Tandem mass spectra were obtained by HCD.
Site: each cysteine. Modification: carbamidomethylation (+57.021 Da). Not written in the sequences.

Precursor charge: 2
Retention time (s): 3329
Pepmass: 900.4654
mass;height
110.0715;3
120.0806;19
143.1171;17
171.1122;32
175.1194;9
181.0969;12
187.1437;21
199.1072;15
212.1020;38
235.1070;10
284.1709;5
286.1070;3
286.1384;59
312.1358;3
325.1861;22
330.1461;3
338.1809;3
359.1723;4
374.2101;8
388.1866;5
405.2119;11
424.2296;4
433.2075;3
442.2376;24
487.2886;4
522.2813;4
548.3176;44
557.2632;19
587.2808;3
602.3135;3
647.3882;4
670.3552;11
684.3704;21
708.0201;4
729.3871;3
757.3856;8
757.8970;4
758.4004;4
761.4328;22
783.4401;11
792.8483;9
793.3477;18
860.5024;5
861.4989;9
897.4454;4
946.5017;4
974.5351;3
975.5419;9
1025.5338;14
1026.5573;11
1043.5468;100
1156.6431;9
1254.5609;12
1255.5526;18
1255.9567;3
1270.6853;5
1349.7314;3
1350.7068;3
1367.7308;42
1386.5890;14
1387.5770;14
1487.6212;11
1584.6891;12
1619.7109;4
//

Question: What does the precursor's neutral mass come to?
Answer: Taking the proton mass 1.00728 off the m/z and then multiplying by 2 gives 1798.916 Da.

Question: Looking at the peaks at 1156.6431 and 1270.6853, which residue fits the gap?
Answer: Delta = 114.0422; match: asparagine (N) (residue mass 114.0429).

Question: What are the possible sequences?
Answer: GLDFPNLPYLIDGTHK (confidence 99%)

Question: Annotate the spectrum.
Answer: {"1043.5468": "y9+", "286.1384": "b3+", "1367.7308": "y12+", "212.1020": "PN internal", "171.1122": "b2+", "442.2376": "y4+", "325.1861": "PNL internal", "684.3704": "y12++", "557.2632": "y5+", "120.0806": "imm F", "143.1171": "a2+", "1025.5338": "y9-H2O+", "783.4401": "y7+", "405.2119": "a4+", "670.3552": "y6+", "1156.6431": "y10+", "757.3856": "b7+", "1270.6853": "y11+", "284.1709": "y2+", "758.4004": "y13++ M+1", "522.2813": "y9++", "946.5017": "y8+", "757.8970": "y13++", "424.2296": "y4-H2O+", "359.1723": "FPN internal", "487.2886": "LPYL internal", "1349.7314": "y12-H2O+", "433.2075": "b4+", "110.0715": "imm H", "602.3135": "PYLID internal", "1350.7068": "y12-NH3+", "729.3871": "a7+"}

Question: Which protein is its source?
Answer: Glutathione S-transferase Mu 2 (GSTM2, P28161), residues 54 to 69.

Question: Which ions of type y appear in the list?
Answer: y2, y4, y5, y6, y7, y8, y9, y10, y11, y12 and y13.

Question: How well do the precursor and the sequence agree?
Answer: Expected m/z 900.4700; deviation -5.1 ppm.